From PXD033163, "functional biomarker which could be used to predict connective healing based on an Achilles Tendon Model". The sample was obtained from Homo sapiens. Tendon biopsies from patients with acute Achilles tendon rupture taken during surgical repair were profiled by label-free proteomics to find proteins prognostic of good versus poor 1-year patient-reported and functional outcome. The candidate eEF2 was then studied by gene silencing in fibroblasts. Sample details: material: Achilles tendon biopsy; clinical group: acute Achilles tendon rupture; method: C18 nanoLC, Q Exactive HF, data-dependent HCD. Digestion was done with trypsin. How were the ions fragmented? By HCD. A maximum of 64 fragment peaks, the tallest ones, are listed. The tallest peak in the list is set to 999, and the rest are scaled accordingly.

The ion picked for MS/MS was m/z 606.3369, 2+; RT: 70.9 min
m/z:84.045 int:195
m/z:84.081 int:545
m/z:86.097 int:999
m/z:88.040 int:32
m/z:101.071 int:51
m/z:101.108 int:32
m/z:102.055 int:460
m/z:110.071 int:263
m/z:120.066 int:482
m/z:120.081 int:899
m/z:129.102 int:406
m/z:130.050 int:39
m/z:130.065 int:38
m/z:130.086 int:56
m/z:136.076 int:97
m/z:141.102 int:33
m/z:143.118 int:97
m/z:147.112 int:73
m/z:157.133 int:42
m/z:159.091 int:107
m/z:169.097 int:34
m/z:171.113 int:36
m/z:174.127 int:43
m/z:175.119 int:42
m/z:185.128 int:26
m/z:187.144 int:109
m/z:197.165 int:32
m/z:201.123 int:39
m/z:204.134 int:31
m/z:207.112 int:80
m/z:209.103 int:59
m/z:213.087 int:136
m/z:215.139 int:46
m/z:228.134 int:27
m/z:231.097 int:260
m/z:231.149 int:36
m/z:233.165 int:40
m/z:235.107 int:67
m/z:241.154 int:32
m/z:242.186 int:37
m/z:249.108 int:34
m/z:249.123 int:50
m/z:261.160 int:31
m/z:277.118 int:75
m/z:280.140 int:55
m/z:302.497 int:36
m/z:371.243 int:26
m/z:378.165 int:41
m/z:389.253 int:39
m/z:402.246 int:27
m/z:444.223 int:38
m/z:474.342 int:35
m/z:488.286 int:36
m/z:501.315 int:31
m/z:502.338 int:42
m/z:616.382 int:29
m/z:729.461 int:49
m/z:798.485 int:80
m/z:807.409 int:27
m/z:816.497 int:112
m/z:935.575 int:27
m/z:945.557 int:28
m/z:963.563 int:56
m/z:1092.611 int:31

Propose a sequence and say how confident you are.
KLFIGGLSFET, 0.99

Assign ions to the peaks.
84.045 imm(E-H2O)
84.081 imm(K-NH3)
86.097 imm(L/I)
101.108 a1
102.055 y1-H2O
120.066 y1
120.081 imm(F)
143.118 internal-IG-CO
171.113 internal-IG
201.123 internal-LS
207.112 internal-SF-CO
228.134 internal-IGG
231.097 y2-H2O
233.165 internal-LF-CO
235.107 internal-SF
242.186 b2
249.108 y2
249.123 internal-FE-CO
261.160 internal-LF
277.118 internal-FE
371.243 b3-H2O
378.165 y3-H2O
389.253 b3
474.342 a4
502.338 b4
616.382 b6
729.461 b7
798.485 b8-H2O
816.497 b8
935.575 a9
945.557 b9-H2O
963.563 b9
1092.611 b10

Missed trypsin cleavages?
Missed sites: 1, after K1.

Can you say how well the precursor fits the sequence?
Compared with the calculated m/z (606.3372), the error amounts to -0.4 ppm.